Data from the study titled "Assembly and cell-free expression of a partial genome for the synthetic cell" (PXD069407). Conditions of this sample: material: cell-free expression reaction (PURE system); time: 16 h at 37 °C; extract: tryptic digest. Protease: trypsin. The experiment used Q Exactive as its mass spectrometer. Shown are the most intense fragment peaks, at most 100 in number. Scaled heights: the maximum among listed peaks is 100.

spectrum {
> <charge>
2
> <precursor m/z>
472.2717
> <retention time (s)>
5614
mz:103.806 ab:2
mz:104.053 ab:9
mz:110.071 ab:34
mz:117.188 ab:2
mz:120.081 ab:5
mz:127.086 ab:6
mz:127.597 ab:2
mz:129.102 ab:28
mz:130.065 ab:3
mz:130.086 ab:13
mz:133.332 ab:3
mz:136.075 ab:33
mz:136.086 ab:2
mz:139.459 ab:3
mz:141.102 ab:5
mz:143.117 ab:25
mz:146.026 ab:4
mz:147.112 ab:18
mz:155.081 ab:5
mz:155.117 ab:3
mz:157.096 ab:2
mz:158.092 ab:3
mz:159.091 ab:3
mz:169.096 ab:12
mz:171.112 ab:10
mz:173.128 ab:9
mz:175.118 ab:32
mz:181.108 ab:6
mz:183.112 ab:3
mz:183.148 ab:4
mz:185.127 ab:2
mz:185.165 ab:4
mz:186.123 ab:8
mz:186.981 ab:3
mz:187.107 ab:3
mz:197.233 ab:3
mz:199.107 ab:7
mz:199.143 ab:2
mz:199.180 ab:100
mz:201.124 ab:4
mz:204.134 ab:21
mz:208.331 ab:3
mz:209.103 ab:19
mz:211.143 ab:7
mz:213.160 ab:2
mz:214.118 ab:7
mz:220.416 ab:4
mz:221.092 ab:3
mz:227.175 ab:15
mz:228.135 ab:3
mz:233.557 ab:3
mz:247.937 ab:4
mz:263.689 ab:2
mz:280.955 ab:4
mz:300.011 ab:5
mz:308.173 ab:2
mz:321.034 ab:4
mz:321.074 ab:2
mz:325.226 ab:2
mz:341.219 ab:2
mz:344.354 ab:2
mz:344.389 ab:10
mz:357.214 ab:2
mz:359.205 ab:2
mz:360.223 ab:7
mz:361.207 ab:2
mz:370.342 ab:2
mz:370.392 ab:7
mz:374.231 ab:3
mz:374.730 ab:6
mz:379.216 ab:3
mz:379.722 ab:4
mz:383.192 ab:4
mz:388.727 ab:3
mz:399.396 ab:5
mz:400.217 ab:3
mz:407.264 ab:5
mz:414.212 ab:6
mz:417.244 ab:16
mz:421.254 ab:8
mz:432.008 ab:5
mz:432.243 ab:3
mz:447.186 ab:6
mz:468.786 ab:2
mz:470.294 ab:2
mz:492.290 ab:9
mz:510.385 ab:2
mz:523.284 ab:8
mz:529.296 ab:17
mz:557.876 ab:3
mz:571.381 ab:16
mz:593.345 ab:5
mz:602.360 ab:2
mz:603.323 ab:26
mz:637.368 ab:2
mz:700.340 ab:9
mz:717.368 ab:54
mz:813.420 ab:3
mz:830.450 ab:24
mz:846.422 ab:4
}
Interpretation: IINWLER, probability 0.98
Mods: none; Elemental formula: C44H70N12O11; Matched intensity: 35%; Bonds covered: 5 of 6; Neutral mass: 942.529 Da; Peptide ends: one end was not made by the enzyme; Order not fixed by the main ion series: L5-E6
Marked peaks: 175.12 -> y1 | 417.24 -> y3 | 603.32 -> y4 | 717.37 -> y5 | 830.45 -> y6 | 227.18 -> b2 | 341.22 -> b3 | 158.09 -> y1-NH3 | 400.22 -> y3-NH3 | 700.34 -> y5-NH3 | 813.42 -> y6-NH3 | 199.18 -> a2 | 414.21 -> internal-INW | 159.09 -> immonium W